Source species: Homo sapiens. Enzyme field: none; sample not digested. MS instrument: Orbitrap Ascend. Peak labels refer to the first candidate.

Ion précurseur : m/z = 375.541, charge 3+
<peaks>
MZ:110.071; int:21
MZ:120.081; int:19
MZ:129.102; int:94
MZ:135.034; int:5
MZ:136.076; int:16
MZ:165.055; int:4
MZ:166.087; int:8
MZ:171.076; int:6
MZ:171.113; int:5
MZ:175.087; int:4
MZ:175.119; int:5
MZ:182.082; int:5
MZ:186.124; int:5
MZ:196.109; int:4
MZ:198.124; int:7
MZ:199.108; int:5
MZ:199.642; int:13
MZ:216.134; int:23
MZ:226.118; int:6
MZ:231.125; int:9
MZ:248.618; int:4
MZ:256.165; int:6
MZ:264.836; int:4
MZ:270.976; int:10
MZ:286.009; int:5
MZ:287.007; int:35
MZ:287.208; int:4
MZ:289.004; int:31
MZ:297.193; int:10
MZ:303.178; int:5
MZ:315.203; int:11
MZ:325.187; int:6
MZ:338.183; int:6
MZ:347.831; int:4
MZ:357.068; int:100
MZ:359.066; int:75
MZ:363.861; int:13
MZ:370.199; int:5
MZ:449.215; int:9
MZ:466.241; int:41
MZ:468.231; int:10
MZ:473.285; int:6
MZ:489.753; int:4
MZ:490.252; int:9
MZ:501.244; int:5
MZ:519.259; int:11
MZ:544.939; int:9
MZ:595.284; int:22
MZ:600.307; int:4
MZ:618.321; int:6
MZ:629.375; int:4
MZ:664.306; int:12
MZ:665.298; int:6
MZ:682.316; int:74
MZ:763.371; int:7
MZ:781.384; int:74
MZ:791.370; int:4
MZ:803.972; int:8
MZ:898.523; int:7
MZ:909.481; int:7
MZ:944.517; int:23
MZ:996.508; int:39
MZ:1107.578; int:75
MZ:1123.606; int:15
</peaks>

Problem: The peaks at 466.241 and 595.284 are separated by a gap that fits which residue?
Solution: The two peaks differ by 129.043; this matches glutamate (E), residue mass 129.043.

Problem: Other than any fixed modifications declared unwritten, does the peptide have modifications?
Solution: Negative.

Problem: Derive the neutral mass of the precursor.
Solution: The m/z less the proton mass (1.00728), all multiplied by 3, is 1123.601 Da.

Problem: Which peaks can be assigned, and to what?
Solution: 182.08 (y1), 338.18 (y2), 466.24 (y3), 595.28 (y4), 682.32 (y5), 781.38 (y6), 909.48 (y7), 996.51 (y8), 216.13 (b2), 449.22 (y3-NH3), 664.31 (y5-H2O), 763.37 (y6-H2O), 489.75 (y8-H2O²⁺), 198.12 (b2-H2O), 199.11 (b2-NH3), 297.19 (internal SKV-H2O), 315.20 (internal SKV), 501.24 (internal SEQR), 136.08 (Imm-Y)

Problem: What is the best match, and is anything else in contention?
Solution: {"KSKVSEQRY": 0.99}

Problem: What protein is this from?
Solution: Zinc finger matrin-type protein 3 (ZMAT3, Q9HA38), residues 271 to 279.

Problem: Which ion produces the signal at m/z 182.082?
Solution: m/z 182.082 is identified as y1, representing the last residue (Y), charge 1+.

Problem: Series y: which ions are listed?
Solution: y1, y2, y3, y4, y5, y6, y7 and y8.